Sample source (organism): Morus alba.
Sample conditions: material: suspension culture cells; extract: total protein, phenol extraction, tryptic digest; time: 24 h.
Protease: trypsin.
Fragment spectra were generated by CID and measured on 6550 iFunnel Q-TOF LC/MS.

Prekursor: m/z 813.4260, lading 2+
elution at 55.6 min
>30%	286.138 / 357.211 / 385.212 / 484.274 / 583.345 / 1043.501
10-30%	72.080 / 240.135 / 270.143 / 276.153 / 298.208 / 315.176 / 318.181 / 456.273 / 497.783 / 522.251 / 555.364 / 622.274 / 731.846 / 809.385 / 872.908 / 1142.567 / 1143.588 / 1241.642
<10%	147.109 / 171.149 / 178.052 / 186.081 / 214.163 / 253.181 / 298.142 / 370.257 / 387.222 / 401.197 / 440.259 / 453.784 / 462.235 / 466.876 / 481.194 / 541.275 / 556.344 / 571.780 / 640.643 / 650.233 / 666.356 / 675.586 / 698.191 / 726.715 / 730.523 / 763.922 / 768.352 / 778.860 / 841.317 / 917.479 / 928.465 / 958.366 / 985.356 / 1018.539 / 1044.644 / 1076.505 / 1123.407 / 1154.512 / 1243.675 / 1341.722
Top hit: VADVVVPTAAYYTEK
Assignment confidence: 0.90
Precursor error: +1.6 ppm | Backbone bonds with an ion: 6 of 14 | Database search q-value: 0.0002 | Observed mass: 1624.837 Da
Fragment assignments:
72.08  Imm-V
147.11  y1
270.14  internal-PTA
276.15  y2
286.14  b3
357.21  a4
385.21  b4
484.27  b5
522.25  y9++
571.78  y10++
583.35  b6
1043.50  y9
1142.57  y10
1241.64  y11